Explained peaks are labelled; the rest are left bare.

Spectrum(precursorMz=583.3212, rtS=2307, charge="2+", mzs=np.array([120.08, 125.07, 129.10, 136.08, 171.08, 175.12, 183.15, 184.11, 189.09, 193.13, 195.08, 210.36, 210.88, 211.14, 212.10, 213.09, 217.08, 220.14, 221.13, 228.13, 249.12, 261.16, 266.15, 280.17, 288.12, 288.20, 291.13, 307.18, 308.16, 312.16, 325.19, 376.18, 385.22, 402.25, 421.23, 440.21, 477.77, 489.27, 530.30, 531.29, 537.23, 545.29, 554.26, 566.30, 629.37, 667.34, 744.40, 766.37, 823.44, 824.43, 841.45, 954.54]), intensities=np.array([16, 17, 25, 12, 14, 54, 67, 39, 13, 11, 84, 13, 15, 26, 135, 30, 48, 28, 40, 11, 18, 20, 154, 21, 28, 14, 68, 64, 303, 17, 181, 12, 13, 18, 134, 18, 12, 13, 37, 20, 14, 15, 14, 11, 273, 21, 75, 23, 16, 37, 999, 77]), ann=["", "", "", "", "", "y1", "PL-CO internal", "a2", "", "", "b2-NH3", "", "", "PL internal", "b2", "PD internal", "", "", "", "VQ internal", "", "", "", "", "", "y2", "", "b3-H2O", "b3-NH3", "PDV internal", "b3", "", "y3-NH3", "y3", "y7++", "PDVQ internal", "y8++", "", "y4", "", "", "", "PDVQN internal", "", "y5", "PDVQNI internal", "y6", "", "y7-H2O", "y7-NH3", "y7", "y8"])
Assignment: NPLPDVQNIR 0.99
Theoretical neutral mass: 1164.6251 Da
Precursor mass error: +2.3 ppm
Explained intensity: 81%
Cleavages seen: 8 of 9
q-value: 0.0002
Order taken from the database: N1-P2

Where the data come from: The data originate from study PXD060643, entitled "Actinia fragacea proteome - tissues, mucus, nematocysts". Sample origin: Actinia fragacea. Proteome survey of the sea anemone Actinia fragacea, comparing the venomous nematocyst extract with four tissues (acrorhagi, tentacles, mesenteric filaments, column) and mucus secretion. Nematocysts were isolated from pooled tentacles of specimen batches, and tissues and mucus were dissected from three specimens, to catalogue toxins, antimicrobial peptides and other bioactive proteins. Sample conditions: extract: SDT buffer protein extract, trypsin digest. Protein cleavage by trypsin. The instrument in this experiment was Q Exactive HF; ions were fragmented by HCD.